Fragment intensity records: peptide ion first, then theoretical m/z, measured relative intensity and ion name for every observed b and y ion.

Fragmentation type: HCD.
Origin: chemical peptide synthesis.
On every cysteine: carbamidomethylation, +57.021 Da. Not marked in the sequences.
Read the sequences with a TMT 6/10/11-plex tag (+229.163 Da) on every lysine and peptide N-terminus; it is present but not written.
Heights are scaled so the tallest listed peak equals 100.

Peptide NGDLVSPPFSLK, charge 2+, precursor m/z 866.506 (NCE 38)
m/z 344.213 intensité 14 (b1)
m/z 376.276 intensité 38 (y1)
m/z 401.235 intensité 7 (b2)
m/z 459.287 intensité 8 (y6²⁺)
m/z 489.360 intensité 16 (y2)
m/z 516.262 intensité 100 (b3)
m/z 576.392 intensité 21 (y3)
m/z 629.346 intensité 54 (b4)
m/z 723.460 intensité 6 (y4)
m/z 728.414 intensité 47 (b5)
m/z 815.446 intensité 40 (b6)
m/z 820.513 intensité 24 (y5)
m/z 912.499 intensité 2 (b7)
m/z 917.566 intensité 83 (y6)
m/z 1004.598 intensité 31 (y7)
m/z 1103.666 intensité 7 (y8)
m/z 1156.620 intensité 2 (b9)
m/z 1216.750 intensité 10 (y9)
m/z 1243.652 intensité 3 (b10)
m/z 1356.736 intensité 1 (b11)
m/z 1388.799 intensité 3 (y11)

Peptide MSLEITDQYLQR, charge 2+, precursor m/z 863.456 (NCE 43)
m/z 175.119 intensité 53 (y1)
m/z 303.178 intensité 10 (y2)
m/z 361.211 intensité 42 (b1)
m/z 416.262 intensité 9 (y3)
m/z 448.243 intensité 41 (b2)
m/z 561.327 intensité 27 (b3)
m/z 579.325 intensité 9 (y4)
m/z 690.369 intensité 100 (b4)
m/z 707.383 intensité 76 (y5)
m/z 803.453 intensité 27 (b5)
m/z 822.410 intensité 8 (y6)
m/z 904.501 intensité 8 (b6)
m/z 923.458 intensité 7 (y7)
m/z 1019.528 intensité 31 (b7)
m/z 1036.542 intensité 16 (y8)
m/z 1147.587 intensité 11 (b8)
m/z 1165.585 intensité 6 (y9)
m/z 1278.669 intensité 4 (y10)
m/z 1365.701 intensité 6 (y11)

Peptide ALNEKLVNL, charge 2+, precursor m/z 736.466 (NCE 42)
m/z 132.102 intensité 2 (y1)
m/z 246.145 intensité 4 (y2)
m/z 301.207 intensité 90 (b1)
m/z 414.291 intensité 43 (b2)
m/z 507.821 intensité 100 (b5²⁺)
m/z 528.334 intensité 34 (b3)
m/z 564.363 intensité 63 (b6²⁺)
m/z 613.897 intensité 28 (b7²⁺)
m/z 657.377 intensité 55 (b4)
m/z 670.919 intensité 25 (b8²⁺)
m/z 815.555 intensité 14 (y5)
m/z 944.598 intensité 15 (y6)
m/z 1014.635 intensité 7 (b5)
m/z 1058.641 intensité 7 (y7)
m/z 1171.725 intensité 8 (y8)